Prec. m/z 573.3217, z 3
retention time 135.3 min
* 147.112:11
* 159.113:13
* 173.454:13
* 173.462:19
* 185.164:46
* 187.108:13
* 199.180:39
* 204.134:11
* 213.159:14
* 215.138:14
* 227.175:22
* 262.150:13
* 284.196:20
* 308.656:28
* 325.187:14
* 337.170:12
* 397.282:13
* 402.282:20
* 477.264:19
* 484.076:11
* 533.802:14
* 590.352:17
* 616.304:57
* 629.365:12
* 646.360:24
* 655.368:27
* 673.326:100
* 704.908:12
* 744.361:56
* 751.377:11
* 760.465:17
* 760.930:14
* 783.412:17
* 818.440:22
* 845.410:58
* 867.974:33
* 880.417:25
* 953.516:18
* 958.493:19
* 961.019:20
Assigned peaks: 673.326 y6, 845.410 y8, 616.304 y5, 744.361 y7, 199.180 a2, 308.656 y5 2+, 227.175 b2, 284.196 b3, 958.493 y9, 760.465 b7, 215.138 int(LT), 397.282 b4, 262.150 y2, 337.170 y6 2+
Top hit: LLGLISYLTAGPQESR 0.99
Modified residues: none; Chemical formula: C77H128N20O24; Mass error: +1.3 ppm; Matched intensity: 50%; Backbone bonds with an ion: 9 of 15; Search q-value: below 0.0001; Protein's organism: [Clostridium] asparagiforme

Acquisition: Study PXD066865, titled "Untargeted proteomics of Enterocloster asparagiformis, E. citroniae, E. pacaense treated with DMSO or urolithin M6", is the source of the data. The sample: material: cell lysate; treatment: vehicle (DMSO); time: 4 h. The protease here was trypsin. Mass spectrometer: Orbitrap Fusion.